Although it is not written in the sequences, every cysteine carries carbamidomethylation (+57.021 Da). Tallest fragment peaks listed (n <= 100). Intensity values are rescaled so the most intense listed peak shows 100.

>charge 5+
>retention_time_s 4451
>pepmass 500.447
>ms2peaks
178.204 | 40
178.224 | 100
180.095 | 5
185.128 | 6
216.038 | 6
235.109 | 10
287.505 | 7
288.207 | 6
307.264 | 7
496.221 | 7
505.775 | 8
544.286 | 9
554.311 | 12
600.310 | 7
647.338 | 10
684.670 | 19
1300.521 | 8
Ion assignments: 288.207 is y2 +LR | 505.775 is y7^2 | 647.338 is y9^2 +PW | 684.670 is y16^3 | 185.128 is b2 +LA
Call: LADFGFAQHMSPWDEK(gg)HVLR [0.90]
Formula: C113H164N32O31S
Explained intensity: 18%
Bond coverage: 5 of 19
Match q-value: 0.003
Protein match: Serine/threonine-protein kinase ULK3 (ULK3, Q6PHR2)
Measured neutral mass: 2497.199 Da

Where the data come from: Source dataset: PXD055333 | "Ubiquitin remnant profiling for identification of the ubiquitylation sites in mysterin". Organism of origin: Homo sapiens. The sample: strain: HEK293T; material: cells; extract: K-ε-GG ubiquitin remnant peptide enrichment. Digestion enzyme: trypsin. Which instrument and fragmentation? Orbitrap Fusion Lumos and HCD.